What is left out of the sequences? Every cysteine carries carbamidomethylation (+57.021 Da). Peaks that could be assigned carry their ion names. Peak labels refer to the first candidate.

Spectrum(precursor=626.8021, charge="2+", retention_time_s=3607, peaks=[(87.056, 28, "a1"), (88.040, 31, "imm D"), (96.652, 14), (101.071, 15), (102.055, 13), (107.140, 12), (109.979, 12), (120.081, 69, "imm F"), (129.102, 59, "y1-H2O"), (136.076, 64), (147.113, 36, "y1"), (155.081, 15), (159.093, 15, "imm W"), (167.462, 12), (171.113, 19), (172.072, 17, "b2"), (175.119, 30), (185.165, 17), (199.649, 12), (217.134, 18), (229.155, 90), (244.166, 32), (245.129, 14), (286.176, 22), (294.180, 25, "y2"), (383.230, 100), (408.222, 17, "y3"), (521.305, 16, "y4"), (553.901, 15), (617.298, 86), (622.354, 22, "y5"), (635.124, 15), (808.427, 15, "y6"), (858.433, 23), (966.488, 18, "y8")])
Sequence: NGDGTWTLNFK
How sure: 99%
Modified residues: none
Theoretical neutral mass: 1251.5884 Da
Error: +1.0 ppm
Explained intensity: 36%
Backbone bonds with an ion: 8 of 10
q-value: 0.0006
Neutral mass: 1251.590 Da

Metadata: Protein digestion was performed with trypsin. Acquired on Q Exactive with HCD.